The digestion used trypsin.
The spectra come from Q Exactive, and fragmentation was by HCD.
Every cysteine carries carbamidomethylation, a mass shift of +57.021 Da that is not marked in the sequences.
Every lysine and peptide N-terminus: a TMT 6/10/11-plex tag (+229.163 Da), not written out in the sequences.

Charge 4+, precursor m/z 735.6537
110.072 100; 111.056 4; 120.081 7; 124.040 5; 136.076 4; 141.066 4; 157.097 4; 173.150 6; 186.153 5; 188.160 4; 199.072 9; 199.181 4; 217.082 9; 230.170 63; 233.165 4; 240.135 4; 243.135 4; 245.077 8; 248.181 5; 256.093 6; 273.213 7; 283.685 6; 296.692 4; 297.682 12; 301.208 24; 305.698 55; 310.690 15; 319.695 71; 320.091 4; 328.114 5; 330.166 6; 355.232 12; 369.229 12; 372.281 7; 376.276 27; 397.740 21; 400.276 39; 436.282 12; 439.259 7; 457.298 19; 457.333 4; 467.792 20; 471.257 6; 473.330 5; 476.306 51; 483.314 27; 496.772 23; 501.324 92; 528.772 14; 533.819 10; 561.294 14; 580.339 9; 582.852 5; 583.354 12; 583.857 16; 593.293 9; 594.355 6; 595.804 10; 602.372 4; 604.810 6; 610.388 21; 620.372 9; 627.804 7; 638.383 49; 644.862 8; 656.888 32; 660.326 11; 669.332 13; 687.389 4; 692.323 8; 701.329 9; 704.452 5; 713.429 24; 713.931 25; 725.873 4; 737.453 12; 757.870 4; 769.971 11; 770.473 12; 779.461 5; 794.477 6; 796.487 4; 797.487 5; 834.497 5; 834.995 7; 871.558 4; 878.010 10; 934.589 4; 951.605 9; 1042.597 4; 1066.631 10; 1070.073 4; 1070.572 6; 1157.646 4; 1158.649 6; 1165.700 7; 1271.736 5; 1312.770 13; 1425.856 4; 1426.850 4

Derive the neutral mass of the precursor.
M = (m/z − 1.00728) × 4 = 2938.586 Da.

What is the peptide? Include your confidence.
AVTHVGM[+15.9949]DESEIIFVDW[+31.9898]KK [90%]

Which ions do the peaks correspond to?
y1	376.276
y3	951.605
y3++	476.306
y4	1066.631
y4++	533.819
y5	1165.700
y5++	583.354
y6	1312.770
y6++	656.888
y7	1425.856
y7++	713.429
y8++	769.971
y9++	834.497
y10++	878.010
b1	301.208
b2	400.276
b3	501.324
b4	638.383
b4++	319.695
b5	737.453
b5++	369.229
b6	794.477
b6++	397.740
b7++	471.257
b8++	528.772
b9++	593.293
b11++	701.329
b12++	757.870
y3-NH3++	467.792
b3-H2O	483.314
b4-H2O	620.372
b4-H2O++	310.690
b10-H2O++	627.804
b11-H2O++	692.323
a1	273.213
a2	372.281
a3	473.330
a4	610.388
internal VG	157.097
internal ES-H2O	199.072
internal ES	217.082
internal EI	243.135
internal DE	245.077
internal GM[+15.9949]D	320.091
internal SEI	330.166
imm. H	110.072
imm. F	120.081
cleaved tag	230.170
y5++ isotope	583.857
y7++ isotope	713.931
y8++ isotope	770.473
y9++ isotope	834.995
y7 isotope	1426.850

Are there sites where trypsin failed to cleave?
Missed cleavages: 1; C-terminal to K18.